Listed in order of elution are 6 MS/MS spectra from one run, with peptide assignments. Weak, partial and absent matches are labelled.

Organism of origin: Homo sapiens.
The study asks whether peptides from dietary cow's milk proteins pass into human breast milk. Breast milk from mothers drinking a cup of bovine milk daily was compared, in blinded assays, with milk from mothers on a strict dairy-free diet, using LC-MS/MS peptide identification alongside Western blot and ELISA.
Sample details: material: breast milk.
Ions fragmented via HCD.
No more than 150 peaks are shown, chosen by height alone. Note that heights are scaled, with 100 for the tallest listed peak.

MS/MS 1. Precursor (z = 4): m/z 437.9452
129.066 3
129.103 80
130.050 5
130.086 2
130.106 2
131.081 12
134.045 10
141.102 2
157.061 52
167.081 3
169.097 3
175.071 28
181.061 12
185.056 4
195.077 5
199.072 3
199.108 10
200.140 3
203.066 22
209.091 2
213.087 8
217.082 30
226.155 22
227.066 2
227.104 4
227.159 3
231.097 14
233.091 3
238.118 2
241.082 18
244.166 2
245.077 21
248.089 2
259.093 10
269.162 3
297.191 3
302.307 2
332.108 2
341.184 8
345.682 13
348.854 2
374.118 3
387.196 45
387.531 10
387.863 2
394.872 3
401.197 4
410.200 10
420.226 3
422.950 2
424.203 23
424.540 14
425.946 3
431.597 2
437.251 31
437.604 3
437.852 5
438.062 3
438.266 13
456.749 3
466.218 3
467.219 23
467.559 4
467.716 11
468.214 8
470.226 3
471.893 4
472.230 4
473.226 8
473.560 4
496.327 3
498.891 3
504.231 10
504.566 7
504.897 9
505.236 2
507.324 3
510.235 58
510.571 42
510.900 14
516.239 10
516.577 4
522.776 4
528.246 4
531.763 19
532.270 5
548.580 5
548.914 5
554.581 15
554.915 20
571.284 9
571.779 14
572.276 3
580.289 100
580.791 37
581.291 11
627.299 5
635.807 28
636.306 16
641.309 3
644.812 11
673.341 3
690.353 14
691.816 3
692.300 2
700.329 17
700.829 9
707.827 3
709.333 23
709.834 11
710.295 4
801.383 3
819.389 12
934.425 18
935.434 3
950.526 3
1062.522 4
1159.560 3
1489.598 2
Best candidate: SDEEEPKDESARKND
ID confidence: 0.99
Alternatives: none close
Modified residues: none
Theoretical neutral mass: 1747.7497 Da
Species: Homo sapiens
Residues whose order the peaks leave open: S10-K13
Peak annotations: 134.045 (y1); 248.089 (y2); 690.353 (y6); 345.682 (y6(2+)); 819.389 (y7); 410.200 (y7(2+)); 934.425 (y8); 1062.522 (y9); 531.763 (y9(2+)); 580.289 (y10(2+)); 387.196 (y10(3+)); 644.812 (y11(2+)); 709.333 (y12(2+)); 473.226 (y12(3+)); 516.239 (y13(3+)); 554.581 (y14(3+)); 203.066 (b2); 332.108 (b3); 801.383 (y7-H2O); 401.197 (y7-H2O(2+)); 571.284 (y10-H2O(2+)); 571.779 (y10-NH3(2+)); 635.807 (y11-H2O(2+)); 700.329 (y12-H2O(2+)); 185.056 (b2-H2O); 175.071 (a2); 199.072 (int ES-H2O); 199.108 (int EP-CO); 209.091 (int EP-H2O); 217.082 (int ES); 226.155 (int PK); 227.066 (int DE-H2O); 227.104 (int EP); 231.097 (int EE-CO); 241.082 (int EE-H2O); 245.077 (int DE); 259.093 (int EE); 341.184 (int PKD); 374.118 (int DEE); 470.226 (int EPKD); 227.159 (int PK 13C); 387.531 (y10(3+) 13C); 387.863 (y10(3+) 13C2); 473.560 (y12(3+) 13C); 516.577 (y13(3+) 13C); 554.915 (y14(3+) 13C); 572.276 (y10-NH3(2+) 13C); 580.791 (y10(2+) 13C); 581.291 (y10(2+) 13C2); 636.306 (y11-H2O(2+) 13C); 700.829 (y12-H2O(2+) 13C); 709.834 (y12(2+) 13C); 935.434 (y8 13C)

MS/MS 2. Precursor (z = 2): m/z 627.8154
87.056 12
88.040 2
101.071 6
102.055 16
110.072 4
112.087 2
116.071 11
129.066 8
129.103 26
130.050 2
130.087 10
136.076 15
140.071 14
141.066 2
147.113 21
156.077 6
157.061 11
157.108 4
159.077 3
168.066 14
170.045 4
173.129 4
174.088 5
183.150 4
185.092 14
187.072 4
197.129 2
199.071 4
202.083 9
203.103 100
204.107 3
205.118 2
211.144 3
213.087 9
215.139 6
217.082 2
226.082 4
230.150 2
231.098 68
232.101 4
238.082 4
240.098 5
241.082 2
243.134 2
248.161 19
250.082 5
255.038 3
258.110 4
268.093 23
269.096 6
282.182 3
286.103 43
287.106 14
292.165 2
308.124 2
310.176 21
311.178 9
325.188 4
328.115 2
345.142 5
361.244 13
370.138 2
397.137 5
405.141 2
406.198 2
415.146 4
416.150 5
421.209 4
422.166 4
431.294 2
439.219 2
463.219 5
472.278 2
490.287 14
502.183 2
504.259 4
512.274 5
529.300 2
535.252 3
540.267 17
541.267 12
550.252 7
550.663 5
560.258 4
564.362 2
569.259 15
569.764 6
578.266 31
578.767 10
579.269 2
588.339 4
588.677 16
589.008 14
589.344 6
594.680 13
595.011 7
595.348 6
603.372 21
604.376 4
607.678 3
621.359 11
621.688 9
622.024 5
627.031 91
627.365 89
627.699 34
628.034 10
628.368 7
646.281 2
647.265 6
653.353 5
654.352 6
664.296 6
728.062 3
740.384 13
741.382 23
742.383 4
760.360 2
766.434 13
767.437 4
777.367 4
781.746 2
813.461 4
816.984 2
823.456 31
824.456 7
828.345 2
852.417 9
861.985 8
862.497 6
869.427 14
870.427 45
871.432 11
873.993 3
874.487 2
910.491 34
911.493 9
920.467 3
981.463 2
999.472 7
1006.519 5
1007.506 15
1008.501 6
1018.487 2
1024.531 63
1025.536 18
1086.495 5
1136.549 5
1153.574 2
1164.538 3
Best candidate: TENSGYLEITK
ID confidence: 0.99
Alternatives: none close
Modified residues: none
Theoretical neutral mass: 1253.6139 Da
Species: Homo sapiens
Residues whose order the peaks leave open: none
Peak annotations: 147.113 (y1); 248.161 (y2); 361.244 (y3); 490.287 (y4); 603.372 (y5); 766.434 (y6); 823.456 (y7); 910.491 (y8); 1024.531 (y9); 1153.574 (y10); 231.098 (b2); 345.142 (b3); 129.103 (y1-H2O); 130.087 (y1-NH3); 230.150 (y2-H2O); 472.278 (y4-H2O); 1006.519 (y9-H2O); 1007.506 (y9-NH3); 504.259 (y9-NH3(2+)); 1136.549 (y10-NH3); 213.087 (b2-H2O); 328.115 (b3-NH3); 415.146 (b4-NH3); 203.103 (a2); 174.088 (int NS-CO); 197.129 (int IT-H2O); 202.083 (int NS); 215.139 (int IT); 243.134 (int LE); 308.124 (int SGY); 406.198 (int YLE); 421.209 (int SGYL); 422.166 (int NSGY); 463.219 (int GYLE); 87.056 (imm. N); 102.055 (imm. E); 136.076 (imm. Y); 204.107 (a2 13C); 232.101 (b2 13C); 604.376 (y5 13C); 767.437 (y6 13C); 824.456 (y7 13C); 911.493 (y8 13C); 1008.501 (y9-NH3 13C); 1025.536 (y9 13C)

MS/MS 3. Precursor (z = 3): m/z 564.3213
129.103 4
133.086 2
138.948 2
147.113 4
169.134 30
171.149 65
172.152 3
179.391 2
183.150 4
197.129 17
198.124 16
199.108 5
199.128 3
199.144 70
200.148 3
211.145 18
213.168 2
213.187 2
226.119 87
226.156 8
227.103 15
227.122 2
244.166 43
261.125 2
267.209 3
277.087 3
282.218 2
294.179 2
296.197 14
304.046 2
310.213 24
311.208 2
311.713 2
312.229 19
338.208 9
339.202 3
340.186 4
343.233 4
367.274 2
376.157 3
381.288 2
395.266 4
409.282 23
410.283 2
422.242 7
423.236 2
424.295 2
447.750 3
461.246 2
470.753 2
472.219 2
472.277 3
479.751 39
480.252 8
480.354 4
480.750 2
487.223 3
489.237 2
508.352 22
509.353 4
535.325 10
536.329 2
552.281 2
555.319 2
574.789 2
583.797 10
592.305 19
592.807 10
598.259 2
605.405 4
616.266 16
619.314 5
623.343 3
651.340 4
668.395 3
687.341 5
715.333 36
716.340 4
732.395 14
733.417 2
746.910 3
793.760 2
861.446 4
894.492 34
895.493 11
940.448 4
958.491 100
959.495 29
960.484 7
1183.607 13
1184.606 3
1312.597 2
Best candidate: VVLPVPQPEIM[Oxidation]EVPK
ID confidence: 0.99
Alternatives: none close
Modified residues: oxidation on M11
Theoretical neutral mass: 1689.9375 Da
Species: Homo sapiens
Residues whose order the peaks leave open: none
Peak annotations: 147.113 (y1); 244.166 (y2); 343.233 (y3); 472.277 (y4); 619.314 (y5); 732.395 (y6); 861.446 (y7); 958.491 (y8); 479.751 (y8(2+)); 1183.607 (y10); 592.305 (y10(2+)); 746.910 (y13(2+)); 199.144 (b2); 312.229 (b3); 409.282 (b4); 508.352 (b5); 605.405 (b6); 129.103 (y1-H2O); 226.156 (y2-H2O); 668.395 (y6-CH4SO); 894.492 (y8-CH4SO); 447.750 (y8-CH4SO(2+)); 583.797 (y10-NH3(2+)); 171.149 (a2); 381.288 (a4); 480.354 (a5); 169.134 (int PV-CO); 183.150 (int LP-CO); 197.129 (int PV); 198.124 (int PQ-CO); 199.108 (int PE-CO); 211.145 (int LP); 226.119 (int PQ); 227.103 (int PE); 261.125 (int IM[Oxidation]); 277.087 (int M[Oxidation]E); 294.179 (int PVP); 310.213 (int VLP); 340.186 (int PEI); 376.157 (int M[Oxidation]EV); 422.242 (int PVPQ); 487.223 (int PEIM[Oxidation]); 489.237 (int IM[Oxidation]EV); 616.266 (int PEIM[Oxidation]E); 715.333 (int PEIM[Oxidation]EV); 172.152 (a2 13C); 199.128 (int PQ-CO 13C); 200.148 (b2 13C); 227.122 (int PQ 13C); 410.283 (b4 13C); 480.252 (y8(2+) 13C); 480.750 (y8(2+) 13C2); 509.353 (b5 13C); 592.807 (y10(2+) 13C); 716.340 (int PEIM[Oxidation]EV 13C); 895.493 (y8-CH4SO 13C); 959.495 (y8 13C); 1184.606 (y10 13C)

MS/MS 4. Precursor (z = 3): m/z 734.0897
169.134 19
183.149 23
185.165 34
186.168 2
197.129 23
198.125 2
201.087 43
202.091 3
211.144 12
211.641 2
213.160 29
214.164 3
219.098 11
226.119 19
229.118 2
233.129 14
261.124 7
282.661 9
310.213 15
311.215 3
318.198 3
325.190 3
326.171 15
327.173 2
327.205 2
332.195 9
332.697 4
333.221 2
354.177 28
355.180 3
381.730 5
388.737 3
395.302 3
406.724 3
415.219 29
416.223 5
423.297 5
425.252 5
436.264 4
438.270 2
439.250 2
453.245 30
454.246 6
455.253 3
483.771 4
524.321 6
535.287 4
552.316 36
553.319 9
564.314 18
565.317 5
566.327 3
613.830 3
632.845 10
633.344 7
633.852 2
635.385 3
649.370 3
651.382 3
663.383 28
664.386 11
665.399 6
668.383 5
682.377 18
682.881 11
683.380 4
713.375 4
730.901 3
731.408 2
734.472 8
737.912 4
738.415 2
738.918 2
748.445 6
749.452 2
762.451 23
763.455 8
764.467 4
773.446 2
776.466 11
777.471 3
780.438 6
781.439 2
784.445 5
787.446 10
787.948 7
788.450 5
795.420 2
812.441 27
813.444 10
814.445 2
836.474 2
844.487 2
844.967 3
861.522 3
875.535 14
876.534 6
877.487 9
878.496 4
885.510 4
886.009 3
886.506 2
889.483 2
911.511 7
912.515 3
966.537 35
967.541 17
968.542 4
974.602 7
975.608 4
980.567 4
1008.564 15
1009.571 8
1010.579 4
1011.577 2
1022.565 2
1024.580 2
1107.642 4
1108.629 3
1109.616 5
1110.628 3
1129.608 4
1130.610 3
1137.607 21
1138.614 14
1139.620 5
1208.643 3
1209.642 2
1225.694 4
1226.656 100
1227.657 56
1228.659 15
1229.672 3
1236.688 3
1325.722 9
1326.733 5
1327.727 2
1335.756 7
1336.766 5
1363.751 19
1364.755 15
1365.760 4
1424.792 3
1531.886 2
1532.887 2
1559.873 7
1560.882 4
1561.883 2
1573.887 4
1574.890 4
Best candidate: VLPIPQQVVPYPQRAVPVQ[Deamidated]A
ID confidence: 0.99
Alternatives: none close
Modified residues: deamidation on Q19
Theoretical neutral mass: 2199.2416 Da
Species: Homo sapiens
Residues whose order the peaks leave open: V1-L2, P5-Q7, P12-V16, P17-V18, Q19-A20
Peak annotations: 219.098 (y2); 415.219 (y4); 966.537 (y9); 483.771 (y9(2+)); 1129.608 (y10); 1226.656 (y11); 613.830 (y11(2+)); 1325.722 (y12); 1424.792 (y13); 889.483 (y16(2+)); 213.160 (b2); 310.213 (b3); 423.297 (b4); 776.466 (b7); 875.535 (b8); 974.602 (b9); 201.087 (y2-H2O); 185.165 (a2); 395.302 (a4); 326.171 (int PVQ[Deamidated]); 327.205 (int QVV); 354.177 (int PQQ); 453.245 (int PQQV); 552.316 (int PQQVV); 564.314 (int PIPQQ); 649.370 (int PQQVVP); 663.383 (int PIPQQV); 713.375 (int PYPQRA); 186.168 (a2 13C); 202.091 (y2-H2O 13C); 214.164 (b2 13C); 311.215 (b3 13C); 327.173 (int PVQ[Deamidated] 13C); 355.180 (int PQQ 13C); 416.223 (y4 13C); 454.246 (int PQQV 13C); 455.253 (int PQQV 13C2); 553.319 (int PQQVV 13C); 565.317 (int PIPQQ 13C); 664.386 (int PIPQQV 13C); 777.471 (b7 13C); 876.534 (b8 13C); 967.541 (y9 13C); 968.542 (y9 13C2); 975.608 (b9 13C); 1130.610 (y10 13C); 1227.657 (y11 13C); 1228.659 (y11 13C2); 1229.672 (y11 13C3); 1326.733 (y12 13C); 1327.727 (y12 13C2)

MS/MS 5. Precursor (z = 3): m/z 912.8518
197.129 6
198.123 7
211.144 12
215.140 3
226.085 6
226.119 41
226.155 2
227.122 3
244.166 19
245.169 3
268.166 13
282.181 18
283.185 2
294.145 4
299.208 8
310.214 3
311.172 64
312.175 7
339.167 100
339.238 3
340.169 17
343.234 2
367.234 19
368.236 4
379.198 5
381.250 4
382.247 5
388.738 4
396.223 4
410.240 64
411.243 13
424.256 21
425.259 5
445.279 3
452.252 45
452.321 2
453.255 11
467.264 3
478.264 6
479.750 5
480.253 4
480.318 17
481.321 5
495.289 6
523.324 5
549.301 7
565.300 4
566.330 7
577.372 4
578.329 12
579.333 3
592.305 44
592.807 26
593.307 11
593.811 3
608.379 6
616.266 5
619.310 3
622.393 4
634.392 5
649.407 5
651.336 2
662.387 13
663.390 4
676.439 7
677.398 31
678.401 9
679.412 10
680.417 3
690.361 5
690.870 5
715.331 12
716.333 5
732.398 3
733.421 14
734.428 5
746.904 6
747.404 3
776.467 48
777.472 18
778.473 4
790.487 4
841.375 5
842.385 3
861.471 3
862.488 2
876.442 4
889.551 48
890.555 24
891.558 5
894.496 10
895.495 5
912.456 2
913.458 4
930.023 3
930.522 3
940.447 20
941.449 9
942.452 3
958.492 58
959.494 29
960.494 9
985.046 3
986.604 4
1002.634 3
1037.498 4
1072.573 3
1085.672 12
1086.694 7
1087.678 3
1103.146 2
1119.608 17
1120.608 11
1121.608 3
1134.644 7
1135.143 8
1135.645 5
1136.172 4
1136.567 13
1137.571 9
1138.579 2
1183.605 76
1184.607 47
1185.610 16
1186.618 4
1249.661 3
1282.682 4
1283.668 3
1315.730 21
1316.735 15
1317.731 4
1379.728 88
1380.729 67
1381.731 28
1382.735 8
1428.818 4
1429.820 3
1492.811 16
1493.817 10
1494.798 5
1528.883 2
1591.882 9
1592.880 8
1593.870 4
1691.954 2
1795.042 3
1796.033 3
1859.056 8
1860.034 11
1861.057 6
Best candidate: QNILPLAQPAVVLPVPQPEIM[Oxidation]EVPK
ID confidence: 0.99
Alternatives: none close
Modified residues: oxidation on M21
Theoretical neutral mass: 2735.5296 Da
Species: Homo sapiens
Residues whose order the peaks leave open: Q1-L4, A7-Q8, P9-V11, P16-Q17, P18-E19, M21-E22, P24-K25
Peak annotations: 244.166 (y2); 343.234 (y3); 619.310 (y5); 732.398 (y6); 958.492 (y8); 479.750 (y8(2+)); 1183.605 (y10); 592.305 (y10(2+)); 1282.682 (y11); 1379.728 (y12); 690.361 (y12(2+)); 1492.811 (y13); 746.904 (y13(2+)); 1591.882 (y14); 930.023 (y17(2+)); 1134.644 (y21(2+)); 566.330 (b5); 679.412 (b6); 226.155 (y2-H2O); 894.496 (y8-CH4SO); 1119.608 (y10-CH4SO); 1315.730 (y12-CH4SO); 1428.818 (y13-CH4SO); 1795.042 (y17-CH4SO); 985.046 (y18-H2O(2+)); 226.085 (b2-NH3); 339.167 (b3-NH3); 452.252 (b4-NH3); 549.301 (b5-NH3); 662.387 (b6-NH3); 733.421 (b7-NH3); 197.129 (int PV); 198.123 (int QP-CO); 211.144 (int LP); 226.119 (int QP); 268.166 (int PAV); 282.181 (int PLA); 310.214 (int VLP); 367.234 (int PAVV); 396.223 (int QPAV); 410.240 (int PLAQ); 480.318 (int PAVVL); 565.300 (int PQPEI); 577.372 (int PAVVLP); 578.329 (int PLAQPA); 616.266 (int PEIM[Oxidation]E); 715.331 (int PEIM[Oxidation]EV); 227.122 (int QP 13C); 245.169 (y2 13C); 283.185 (int PLA 13C); 340.169 (b3-NH3 13C); 368.236 (int PAVV 13C); 411.243 (int PLAQ 13C); 453.255 (b4-NH3 13C); 480.253 (y8(2+) 13C); 481.321 (int PAVVL 13C); 579.333 (int PLAQPA 13C); 592.807 (y10(2+) 13C); 593.307 (y10(2+) 13C2); 593.811 (y10(2+) 13C3); 663.390 (b6-NH3 13C); 680.417 (b6 13C); 716.333 (int PEIM[Oxidation]EV 13C); 734.428 (b7-NH3 13C); 747.404 (y13(2+) 13C); 895.495 (y8-CH4SO 13C); 930.522 (y17(2+) 13C); 959.494 (y8 13C); 960.494 (y8 13C2); 1120.608 (y10-CH4SO 13C); 1121.608 (y10-CH4SO 13C2); 1135.143 (y21(2+) 13C); 1135.645 (y21(2+) 13C2); 1184.607 (y10 13C); 1185.610 (y10 13C2); 1186.618 (y10 13C3); 1316.735 (y12-CH4SO 13C); 1317.731 (y12-CH4SO 13C2); 1380.729 (y12 13C); 1381.731 (y12 13C2); 1382.735 (y12 13C3); 1429.820 (y13-CH4SO 13C); 1493.817 (y13 13C); 1592.880 (y14 13C); 1593.870 (y14 13C2); 1796.033 (y17-CH4SO 13C)

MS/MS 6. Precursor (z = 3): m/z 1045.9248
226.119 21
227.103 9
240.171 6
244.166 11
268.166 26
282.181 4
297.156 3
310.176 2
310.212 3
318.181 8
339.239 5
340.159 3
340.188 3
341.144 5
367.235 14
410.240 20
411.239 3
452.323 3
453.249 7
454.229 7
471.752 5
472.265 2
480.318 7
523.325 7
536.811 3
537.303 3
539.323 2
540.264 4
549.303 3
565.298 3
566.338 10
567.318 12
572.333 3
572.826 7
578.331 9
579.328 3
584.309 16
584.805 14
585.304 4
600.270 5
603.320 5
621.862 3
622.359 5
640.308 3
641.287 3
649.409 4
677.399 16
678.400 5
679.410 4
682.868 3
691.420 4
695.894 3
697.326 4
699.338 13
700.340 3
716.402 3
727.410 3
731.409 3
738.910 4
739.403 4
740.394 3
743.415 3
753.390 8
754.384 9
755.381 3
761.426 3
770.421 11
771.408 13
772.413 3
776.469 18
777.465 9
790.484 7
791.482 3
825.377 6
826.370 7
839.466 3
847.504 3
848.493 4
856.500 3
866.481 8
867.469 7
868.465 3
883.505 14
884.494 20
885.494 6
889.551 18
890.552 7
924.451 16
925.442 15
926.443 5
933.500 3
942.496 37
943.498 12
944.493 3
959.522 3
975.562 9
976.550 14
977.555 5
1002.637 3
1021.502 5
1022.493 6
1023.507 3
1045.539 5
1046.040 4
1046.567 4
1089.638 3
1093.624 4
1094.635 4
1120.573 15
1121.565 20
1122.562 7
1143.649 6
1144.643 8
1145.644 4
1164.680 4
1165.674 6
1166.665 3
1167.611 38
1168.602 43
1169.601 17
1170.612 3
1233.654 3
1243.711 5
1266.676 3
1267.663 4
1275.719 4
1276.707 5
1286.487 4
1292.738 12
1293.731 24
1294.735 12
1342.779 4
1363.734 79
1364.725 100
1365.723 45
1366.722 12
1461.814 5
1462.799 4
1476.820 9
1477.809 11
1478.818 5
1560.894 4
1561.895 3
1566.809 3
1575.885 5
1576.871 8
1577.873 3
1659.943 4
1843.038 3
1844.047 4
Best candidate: GFLPQN[Deamidated]ILPLAQPAVVLPVPQPEIMEVPK
ID confidence: 0.60
Alternatives: GFLPQ[Deamidated]NILPLAQPAVVLPVPQPEIMEVPK (confidence 0.40)
Species: Homo sapiens
Peak annotations (first sequence): 244.166 (y2); 603.320 (y5); 716.402 (y6); 942.496 (y8); 471.752 (y8(2+)); 1167.611 (y10); 584.309 (y10(2+)); 1266.676 (y11); 1363.734 (y12); 1476.820 (y13); 738.910 (y13(2+)); 1575.885 (y14); 1843.038 (y17); 318.181 (b3); 771.408 (b7); 884.494 (b8); 1165.674 (b11); 1293.731 (b12); 1461.814 (b14); 1560.894 (b15); 1659.943 (b16); 640.308 (b6-H2O); 641.287 (b6-NH3); 753.390 (b7-H2O); 754.384 (b7-NH3); 866.481 (b8-H2O); 867.469 (b8-NH3); 1275.719 (b12-H2O); 1276.707 (b12-NH3); 743.415 (a7); 856.500 (a8); 268.166 (int PAV); 282.181 (int PLA); 297.156 (int AQP); 310.212 (int VLP); 340.188 (int PEI); 341.144 (int PQN[Deamidated]); 367.235 (int PAVV); 410.240 (int PLAQ); 454.229 (int LPQN[Deamidated]); 480.318 (int PAVVL); 565.298 (int PQPEI); 567.318 (int PQN[Deamidated]IL); 578.331 (int PLAQPA); 600.270 (int PEIME); 699.338 (int PEIMEV); 584.805 (y10(2+) 13C); 585.304 (y10(2+) 13C2); 700.340 (int PEIMEV 13C); 755.381 (b7-NH3 13C); 772.413 (b7 13C); 868.465 (b8-NH3 13C); 885.494 (b8 13C); 943.498 (y8 13C); 1294.735 (b12 13C); 1364.725 (y12 13C); 1365.723 (y12 13C2); 1366.722 (y12 13C3); 1561.895 (b15 13C); 1844.047 (y17 13C)